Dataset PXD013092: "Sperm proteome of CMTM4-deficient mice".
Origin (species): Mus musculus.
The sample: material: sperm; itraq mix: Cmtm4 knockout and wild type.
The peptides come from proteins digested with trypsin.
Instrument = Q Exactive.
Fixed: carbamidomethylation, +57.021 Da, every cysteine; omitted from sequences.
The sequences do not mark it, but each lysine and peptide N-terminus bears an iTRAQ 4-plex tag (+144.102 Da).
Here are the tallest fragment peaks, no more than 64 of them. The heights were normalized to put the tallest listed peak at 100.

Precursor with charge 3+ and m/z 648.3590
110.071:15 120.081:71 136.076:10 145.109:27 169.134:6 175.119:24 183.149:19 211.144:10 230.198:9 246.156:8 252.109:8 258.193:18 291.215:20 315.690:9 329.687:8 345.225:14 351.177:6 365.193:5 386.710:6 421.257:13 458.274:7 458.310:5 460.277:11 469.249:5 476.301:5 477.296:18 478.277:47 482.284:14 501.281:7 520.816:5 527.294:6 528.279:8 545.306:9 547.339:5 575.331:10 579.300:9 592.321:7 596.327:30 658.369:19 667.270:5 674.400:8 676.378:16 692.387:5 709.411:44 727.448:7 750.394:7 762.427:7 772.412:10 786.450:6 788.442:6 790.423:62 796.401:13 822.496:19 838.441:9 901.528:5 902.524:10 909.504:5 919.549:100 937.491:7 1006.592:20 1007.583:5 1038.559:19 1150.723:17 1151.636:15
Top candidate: LYGPTNFSPIINHVAR
Probability: 99%
Other candidates: n/a
Theoretical neutral mass: 1942.0547 Da
Mass error: +0.3 ppm
Share of listed intensity explained: 72%
Source protein: Copine-3 (Cpne3, Q8BT60)
Residues: 391-406
Species: Mus musculus
Neutral mass: 1942.055 Da
Order not shown by the fragments: none
Peaks accounted for: 919.549: y8; 120.081: imm(F); 790.423: b6; 478.277: b3; 709.411: y6; 596.327: y5; 145.109: intact tag; 175.119: y1; 658.369: b5-H2O; 822.496: y7; 183.149: int. PI-CO; 258.193: b1; 676.378: b5; 110.071: imm(H); 345.225: y3; 482.284: y4; 421.257: b2; 460.277: y8++; 902.524: y8-NH3; 136.076: imm(Y); 211.144: int. PI; 772.412: b6-H2O; 575.331: b4; 230.198: a1; 579.300: y5-NH3; 246.156: y2; 674.400: int. PIINHV; 252.109: int. NH; 762.427: a6; 937.491: b7; 351.177: int. NHV; 365.193: int. INH; 692.387: y6-NH3; 547.339: a4